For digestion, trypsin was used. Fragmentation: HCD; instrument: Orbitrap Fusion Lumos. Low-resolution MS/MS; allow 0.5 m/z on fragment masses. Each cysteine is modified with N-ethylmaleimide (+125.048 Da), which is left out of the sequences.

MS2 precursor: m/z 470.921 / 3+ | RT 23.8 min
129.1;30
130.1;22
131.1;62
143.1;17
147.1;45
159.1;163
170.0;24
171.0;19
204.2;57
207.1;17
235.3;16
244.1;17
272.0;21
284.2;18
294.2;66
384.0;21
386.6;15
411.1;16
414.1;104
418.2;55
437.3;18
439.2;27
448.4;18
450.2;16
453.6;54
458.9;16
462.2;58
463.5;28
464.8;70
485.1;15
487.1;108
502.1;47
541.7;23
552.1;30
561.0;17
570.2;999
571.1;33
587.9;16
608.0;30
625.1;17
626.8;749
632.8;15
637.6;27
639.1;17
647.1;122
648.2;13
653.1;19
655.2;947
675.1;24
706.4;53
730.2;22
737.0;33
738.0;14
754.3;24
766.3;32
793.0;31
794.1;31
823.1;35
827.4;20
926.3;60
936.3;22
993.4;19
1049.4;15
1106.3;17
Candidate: TGIGRPGPSTPWGK
Estimated probability: 0.99
Mods: none; Theoretical neutral mass: 1409.7415 Da; Share of listed intensity explained: 68%; Cleavages seen: 9 of 13; Residues whose order the peaks leave open: P6-P8, S9-T10, P11-W12
Labelled peaks: 570.2 [y11++], 655.2 [y13++], 626.8 [y12++], 647.1 [y13-NH3++], 487.1 [y4], 131.1 [a2], 926.3 [y9], 204.2 [y2], 147.1 [y1], 129.1 [y1-H2O], 675.1 [y6], 754.3 [y7-H2O], 541.7 [y10++], 272.0 [b3]